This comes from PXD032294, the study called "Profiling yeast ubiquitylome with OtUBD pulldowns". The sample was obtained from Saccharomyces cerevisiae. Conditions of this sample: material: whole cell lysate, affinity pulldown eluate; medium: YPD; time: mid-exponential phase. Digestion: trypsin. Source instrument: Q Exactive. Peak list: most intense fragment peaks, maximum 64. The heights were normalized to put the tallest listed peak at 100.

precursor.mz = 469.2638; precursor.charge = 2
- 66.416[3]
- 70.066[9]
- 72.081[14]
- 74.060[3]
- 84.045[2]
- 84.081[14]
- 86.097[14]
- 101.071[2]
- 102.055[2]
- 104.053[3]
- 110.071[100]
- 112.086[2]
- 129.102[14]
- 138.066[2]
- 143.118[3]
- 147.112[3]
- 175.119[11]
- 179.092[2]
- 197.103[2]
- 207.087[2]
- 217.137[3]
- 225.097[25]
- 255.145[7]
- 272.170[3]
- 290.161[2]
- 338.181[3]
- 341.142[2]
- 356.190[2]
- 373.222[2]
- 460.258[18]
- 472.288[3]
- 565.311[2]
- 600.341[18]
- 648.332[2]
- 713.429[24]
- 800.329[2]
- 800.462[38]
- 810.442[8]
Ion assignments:
m/z 110.071: imm H
m/z 800.462: y7+
m/z 225.097: b2+
m/z 713.429: y6+
m/z 600.341: y5+
m/z 460.258: precursor-H2O++
m/z 86.097: imm L/I
m/z 72.081: imm V
m/z 175.119: y1+
m/z 70.066: imm P
m/z 255.145: y2-NH3+
m/z 74.060: imm T
m/z 338.181: b3+
m/z 272.170: y2+
m/z 472.288: y4+
m/z 373.222: y3+
m/z 84.045: imm Q-NH3
m/z 207.087: b2-H2O+
m/z 197.103: a2+
m/z 101.071: imm Q
m/z 356.190: y3-NH3+
m/z 565.311: b5+
m/z 112.086: imm R-NH3
Proposed peptides:
1. HSIQVTPR (high)
PTMs: none | Elemental formula: C40H68N14O12 | Monoisotopic mass: 936.5141 Da | Mass error: -1.1 ppm | Matched intensity: 82% | Bonds covered: 7 of 7 | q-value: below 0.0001